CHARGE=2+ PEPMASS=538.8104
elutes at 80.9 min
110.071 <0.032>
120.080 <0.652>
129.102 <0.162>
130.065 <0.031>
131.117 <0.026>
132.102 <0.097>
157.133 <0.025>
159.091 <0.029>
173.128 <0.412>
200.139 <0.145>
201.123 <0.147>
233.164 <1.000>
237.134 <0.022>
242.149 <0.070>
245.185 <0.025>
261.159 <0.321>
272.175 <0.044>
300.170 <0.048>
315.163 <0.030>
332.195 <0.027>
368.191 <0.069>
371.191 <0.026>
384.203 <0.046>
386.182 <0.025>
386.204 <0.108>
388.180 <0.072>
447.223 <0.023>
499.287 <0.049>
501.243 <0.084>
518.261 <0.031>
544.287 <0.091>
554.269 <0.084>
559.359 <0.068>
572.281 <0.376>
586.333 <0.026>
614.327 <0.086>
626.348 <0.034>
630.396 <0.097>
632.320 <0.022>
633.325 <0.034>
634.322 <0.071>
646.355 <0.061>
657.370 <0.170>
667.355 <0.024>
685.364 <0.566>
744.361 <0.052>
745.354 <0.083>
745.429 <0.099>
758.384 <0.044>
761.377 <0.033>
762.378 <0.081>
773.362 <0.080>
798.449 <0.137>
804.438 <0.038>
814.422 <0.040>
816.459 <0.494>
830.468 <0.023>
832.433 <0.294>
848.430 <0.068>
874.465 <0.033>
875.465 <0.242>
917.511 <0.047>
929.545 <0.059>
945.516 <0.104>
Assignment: FLADAKWIL
Certainty: firm
Monoisotopic mass: 1075.6066 Da
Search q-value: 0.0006
Protein: MYND-type zinc finger-containing chromatin reader ZMYND8 (ZMYND8, Q9ULU4)
Location: 213-221
Order taken from the database: none
Interpreted peaks:
120.080,imm F
132.102,y1
159.091,imm W
200.139,int(AK)
233.164,a2
245.185,y2
261.159,b2
272.175,int(WI-CO)
300.170,int(WI)
315.163,int(DAK)
332.195,b3
371.191,int(LADA)
386.204,int(ADAK)
447.223,b4
501.243,int(DAKW)
518.261,b5
559.359,y4
630.396,y5
646.355,b6
745.429,y6
798.449,y7-H2O
804.438,a7
814.422,b7-H2O
816.459,y7
832.433,b7
929.545,y8
945.516,b8

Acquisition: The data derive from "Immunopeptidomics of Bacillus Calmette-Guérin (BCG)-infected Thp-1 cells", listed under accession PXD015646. Sample conditions: organism: Homo sapiens infected with Mycobacterium bovis BCG; strain: THP-1; material: macrophage-like cells (PMA-differentiated); treatment: infection with BCG-GFP; extract: HLA class I-bound peptides (W6/32 immunoprecipitation); fraction: pooled even HPLC fractions. Undigested sample; no protease applied. The peptides were measured on Orbitrap Fusion Lumos.